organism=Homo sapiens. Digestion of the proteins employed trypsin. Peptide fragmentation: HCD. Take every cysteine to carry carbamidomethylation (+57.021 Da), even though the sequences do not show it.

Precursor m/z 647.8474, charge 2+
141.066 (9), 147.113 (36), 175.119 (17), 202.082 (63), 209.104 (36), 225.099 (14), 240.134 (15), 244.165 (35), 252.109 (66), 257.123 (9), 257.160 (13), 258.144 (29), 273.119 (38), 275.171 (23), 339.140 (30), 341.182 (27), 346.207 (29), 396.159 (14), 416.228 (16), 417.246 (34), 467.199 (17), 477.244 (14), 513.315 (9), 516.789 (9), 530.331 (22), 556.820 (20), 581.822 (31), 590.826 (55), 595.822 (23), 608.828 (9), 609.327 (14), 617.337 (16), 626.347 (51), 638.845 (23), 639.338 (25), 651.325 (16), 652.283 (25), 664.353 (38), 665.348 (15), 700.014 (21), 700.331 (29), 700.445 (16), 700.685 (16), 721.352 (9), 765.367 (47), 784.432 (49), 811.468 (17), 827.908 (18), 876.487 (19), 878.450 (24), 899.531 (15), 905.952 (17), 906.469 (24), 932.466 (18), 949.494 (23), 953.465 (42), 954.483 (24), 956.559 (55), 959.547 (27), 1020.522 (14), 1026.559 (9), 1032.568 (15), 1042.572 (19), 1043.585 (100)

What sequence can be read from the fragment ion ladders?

The precursor at m/z 647.8474, charge 2+, has a neutral mass of 1293.680 Da.

y ions, from the C-terminus, starting at water plus a proton (19.018):
y1 147.113: +128.095 = K
y2 275.171: +128.058 = Q
y3 346.207: +71.036 = A
y4 417.246: +71.039 = A
y5 530.331: +113.085 = L/I
y? 899.531: +369.200 = an open gap
y? 956.559: +57.028 = G
y? 1043.585: +87.026 = S
From the final y ion to the whole peptide (MH+): 251.10 = a gap, perhaps H + N

b-ion series, N-terminus onward, starting at 1.007 (a proton):
b2 252.109: +251.102 = a gap, perhaps H + N
b3 339.140: +87.031 = S
b4 396.159: +57.019 = G
b5 467.199: +71.040 = A
b7 652.283: +185.084 = a gap, perhaps A + N, or G + Q
b8 765.367: +113.084 = L/I
b9 878.450: +113.083 = L/I
b10 949.494: +71.044 = A
b11 1020.522: +71.028 = A
Gap from the last b ion to MH+ - H2O: 256.15 = a gap, perhaps K + Q

The steps fix [251.102]SGA[185.084]LLAAQK, where a mass stands for residues that they leave open. L is written for L/I.

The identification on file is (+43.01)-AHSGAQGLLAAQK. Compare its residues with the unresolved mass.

(+43.01)-AH accounts for the 251.102 gap (calc. 251.102).
QG accounts for the 185.084 gap (calc. 185.080).
The whole peptide comes to 1293.679 Da, against 1293.680 measured.

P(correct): 99%
Annotated peaks: y1 (147.113); y2 (275.171); y3 (346.207); y4 (417.246); y5 (530.331); y9 (899.531); y10 (956.559); y11 (1043.585); y12++ (590.826); b2 (252.109); b3 (339.140); b4 (396.159); b5 (467.199); b7 (652.283); b8 (765.367); b9 (878.450); b10 (949.494); b11 (1020.522); y2-H2O (257.160); y2-NH3 (258.144); y8-NH3 (811.468); y11-NH3 (1026.559); y12-H2O++ (581.822); b10-NH3 (932.466); precursor-H2O++ (638.845); precursor-NH3++ (639.338); HS internal (225.099); GAQ internal (257.123)